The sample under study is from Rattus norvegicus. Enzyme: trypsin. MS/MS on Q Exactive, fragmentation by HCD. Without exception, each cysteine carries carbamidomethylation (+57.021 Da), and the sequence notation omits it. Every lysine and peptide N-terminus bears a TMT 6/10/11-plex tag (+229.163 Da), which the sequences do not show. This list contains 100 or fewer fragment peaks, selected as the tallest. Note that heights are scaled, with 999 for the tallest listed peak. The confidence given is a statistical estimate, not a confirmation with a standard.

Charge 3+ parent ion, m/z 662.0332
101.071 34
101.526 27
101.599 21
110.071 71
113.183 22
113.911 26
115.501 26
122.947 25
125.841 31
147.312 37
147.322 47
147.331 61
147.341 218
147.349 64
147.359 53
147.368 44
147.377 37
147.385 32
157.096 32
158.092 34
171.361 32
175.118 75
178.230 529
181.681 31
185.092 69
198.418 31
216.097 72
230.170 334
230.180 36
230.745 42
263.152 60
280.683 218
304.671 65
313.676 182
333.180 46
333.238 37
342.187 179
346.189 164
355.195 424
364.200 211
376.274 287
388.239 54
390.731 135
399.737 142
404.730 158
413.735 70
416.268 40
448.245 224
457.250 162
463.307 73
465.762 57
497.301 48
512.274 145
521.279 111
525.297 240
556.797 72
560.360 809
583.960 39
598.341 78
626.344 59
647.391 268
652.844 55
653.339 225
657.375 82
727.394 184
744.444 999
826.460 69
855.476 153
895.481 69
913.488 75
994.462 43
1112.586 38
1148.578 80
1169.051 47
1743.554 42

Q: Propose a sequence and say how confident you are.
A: SAHTTVSQAQPSPSK (confidence 0.99)

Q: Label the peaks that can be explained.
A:
mz,ion
744.44,y5
560.36,y3
355.20,b5-H2O²⁺
230.17,intact tag
376.27,y1
647.39,y4
525.30,b3
448.25,b7-H2O²⁺
280.68,y3²⁺
364.20,b5²⁺
727.39,b5
313.68,b4²⁺
457.25,b7²⁺
404.73,b6-H2O²⁺
855.48,y6-NH3
512.27,b8-H2O²⁺
521.28,b8²⁺
913.49,b7
463.31,y2
216.10,int(SQ)
556.80,b9²⁺
110.07,imm(H)
413.74,b6²⁺
895.48,b7-H2O
185.09,int(PS)
826.46,b6
304.67,b4-H2O²⁺
263.15,b3²⁺
626.34,b4
388.24,b2
497.30,a3
1112.59,b9
101.07,imm(Q)
157.10,int(PS-CO)

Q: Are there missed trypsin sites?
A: The peptide contains none.

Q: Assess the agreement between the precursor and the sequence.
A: theoretical_mz=662.0336; error=-0.7 ppm.

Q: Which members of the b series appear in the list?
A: b2, b3, b4, b5, b6, b7, b8 and b9.